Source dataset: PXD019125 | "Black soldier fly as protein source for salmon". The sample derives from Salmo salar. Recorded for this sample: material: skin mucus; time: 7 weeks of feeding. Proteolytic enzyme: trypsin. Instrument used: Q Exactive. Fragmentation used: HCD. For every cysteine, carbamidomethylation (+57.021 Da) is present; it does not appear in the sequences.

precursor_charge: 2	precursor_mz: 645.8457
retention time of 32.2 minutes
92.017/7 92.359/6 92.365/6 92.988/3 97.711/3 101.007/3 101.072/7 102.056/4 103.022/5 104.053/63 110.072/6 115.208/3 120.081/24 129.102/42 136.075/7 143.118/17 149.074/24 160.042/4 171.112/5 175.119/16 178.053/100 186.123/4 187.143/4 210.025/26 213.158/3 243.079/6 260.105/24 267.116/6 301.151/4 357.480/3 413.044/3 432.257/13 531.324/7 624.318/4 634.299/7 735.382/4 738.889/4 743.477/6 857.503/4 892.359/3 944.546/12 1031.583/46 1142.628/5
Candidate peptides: {"MQSSNVLVSGLR": "confident"}
Modifications: none
Mass error: +0.5 ppm
Source protein: E1 ubiquitin-activating enzyme (LOC106566326, A0ABM3CQC1)
Taxon: Salmo salar
Ion assignments:
92.017/7 [unknown] 92.359/6 [unknown] 92.365/6 [unknown] 92.988/3 [unknown] 97.711/3 [unknown] 101.007/3 [unknown] 101.072/7 [Q immonium] 102.056/4 [unknown] 103.022/5 [unknown] 104.053/63 [M immonium] 110.072/6 [unknown] 115.208/3 [unknown] 120.081/24 [unknown] 129.102/42 [unknown] 136.075/7 [unknown] 143.118/17 [unknown] 149.074/24 [unknown] 160.042/4 [unknown] 171.112/5 [unknown] 175.119/16 [y1+] 178.053/100 [unknown] 186.123/4 [unknown] 187.143/4 [unknown] 210.025/26 [unknown] 213.158/3 [unknown] 243.079/6 [b2-NH3+] 260.105/24 [b2+] 267.116/6 [unknown] 301.151/4 [internal SNV] 357.480/3 [unknown] 413.044/3 [unknown] 432.257/13 [y4+] 531.324/7 [y5+] 624.318/4 [unknown] 634.299/7 [unknown] 735.382/4 [unknown] 738.889/4 [unknown] 743.477/6 [y7+] 857.503/4 [unknown] 892.359/3 [unknown] 944.546/12 [y9+] 1031.583/46 [y10+] 1142.628/5 [unknown]